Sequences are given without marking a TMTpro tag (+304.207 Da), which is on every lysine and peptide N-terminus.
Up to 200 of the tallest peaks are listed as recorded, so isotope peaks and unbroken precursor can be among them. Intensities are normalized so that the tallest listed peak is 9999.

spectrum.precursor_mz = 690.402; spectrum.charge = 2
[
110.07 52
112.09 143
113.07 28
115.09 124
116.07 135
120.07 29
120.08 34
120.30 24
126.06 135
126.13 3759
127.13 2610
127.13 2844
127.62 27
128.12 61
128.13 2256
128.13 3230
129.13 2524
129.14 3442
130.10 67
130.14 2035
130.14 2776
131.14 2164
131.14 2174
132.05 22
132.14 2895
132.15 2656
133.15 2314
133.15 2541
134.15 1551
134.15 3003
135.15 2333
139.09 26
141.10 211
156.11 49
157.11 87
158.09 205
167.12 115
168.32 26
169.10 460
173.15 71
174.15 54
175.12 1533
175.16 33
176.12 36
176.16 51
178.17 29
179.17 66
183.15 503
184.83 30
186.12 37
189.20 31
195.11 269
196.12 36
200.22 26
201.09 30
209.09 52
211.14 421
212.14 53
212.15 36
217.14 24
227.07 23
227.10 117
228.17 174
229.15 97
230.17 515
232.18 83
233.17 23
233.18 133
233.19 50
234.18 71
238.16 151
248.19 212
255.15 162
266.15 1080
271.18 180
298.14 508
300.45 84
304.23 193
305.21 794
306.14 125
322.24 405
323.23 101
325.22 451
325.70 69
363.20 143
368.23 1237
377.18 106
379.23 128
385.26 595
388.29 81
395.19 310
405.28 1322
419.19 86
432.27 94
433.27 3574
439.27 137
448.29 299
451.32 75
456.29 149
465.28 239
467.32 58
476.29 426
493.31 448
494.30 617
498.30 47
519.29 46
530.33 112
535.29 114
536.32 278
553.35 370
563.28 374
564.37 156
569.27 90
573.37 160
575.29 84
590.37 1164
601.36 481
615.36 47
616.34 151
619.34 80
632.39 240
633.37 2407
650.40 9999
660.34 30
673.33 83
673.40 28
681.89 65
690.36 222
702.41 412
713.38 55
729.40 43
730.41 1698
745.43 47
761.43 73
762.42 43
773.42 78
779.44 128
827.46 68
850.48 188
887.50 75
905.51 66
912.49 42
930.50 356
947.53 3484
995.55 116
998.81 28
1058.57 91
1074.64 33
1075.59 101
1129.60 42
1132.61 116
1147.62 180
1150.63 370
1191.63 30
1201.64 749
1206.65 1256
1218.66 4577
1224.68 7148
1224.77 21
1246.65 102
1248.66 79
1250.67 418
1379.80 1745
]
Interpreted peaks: [(175.12, "y1"), (385.26, "y3"), (456.29, "y4"), (553.35, "y5"), (650.40, "y6"), (325.70, "y6²⁺"), (779.44, "y7"), (850.48, "y8"), (947.53, "y9"), (433.27, "b1"), (530.33, "b2"), (601.36, "b3"), (730.41, "b4"), (827.46, "b5"), (995.55, "b7"), (157.11, "y1-H2O"), (158.09, "y1-NH3"), (271.18, "y2-NH3"), (368.23, "y3-NH3"), (439.27, "y4-NH3"), (536.32, "y5-NH3"), (633.37, "y6-NH3"), (761.43, "y7-H2O"), (762.42, "y7-NH3"), (930.50, "y9-NH3"), (713.38, "b4-NH3"), (405.28, "a1"), (573.37, "a3"), (702.41, "a4"), (681.89, "precursor-NH3²⁺"), (1379.80, "precursor"), (141.10, "internal PA-CO"), (167.12, "internal PP-CO"), (169.10, "internal PA"), (183.15, "internal PL-CO"), (195.11, "internal PP"), (201.09, "internal AE"), (209.09, "internal EP-H2O"), (211.14, "internal PL"), (227.10, "internal EP"), (266.15, "internal PPA"), (298.14, "internal PAE"), (363.20, "internal PPAP"), (379.23, "internal PAPL"), (395.19, "internal PAEP"), (476.29, "internal PPAPL"), (563.28, "internal PAEPPA"), (112.09, "Imm-R-NH3"), (305.21, "tag ion"), (126.13, "tag reporter"), (127.13, "tag reporter"), (127.13, "tag reporter"), (128.12, "tag reporter"), (128.13, "tag reporter"), (128.13, "tag reporter"), (129.13, "tag reporter"), (129.14, "tag reporter"), (130.14, "tag reporter"), (130.14, "tag reporter"), (131.14, "tag reporter"), (131.14, "tag reporter"), (132.14, "tag reporter"), (132.15, "tag reporter"), (133.15, "tag reporter"), (133.15, "tag reporter"), (134.15, "tag reporter"), (134.15, "tag reporter"), (135.15, "tag reporter"), (176.12, "y1 isotope"), (196.12, "internal PP isotope"), (212.15, "internal PL isotope")]
Matches:
  QPAEPPAPLR [confident]
Mods: only the fixed ones | Chemical formula: C56[13C]7H103N15[15N]2O17 | Taxon: Homo sapiens | Measured neutral mass: 1378.789 Da

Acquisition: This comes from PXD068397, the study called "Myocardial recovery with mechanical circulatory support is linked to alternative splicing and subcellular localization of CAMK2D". Origin (species): Homo sapiens. Cleaved with trypsin. Spectrometer: Q Exactive HF-X. Charge deconvolution was applied to those fragments whose charge was readable.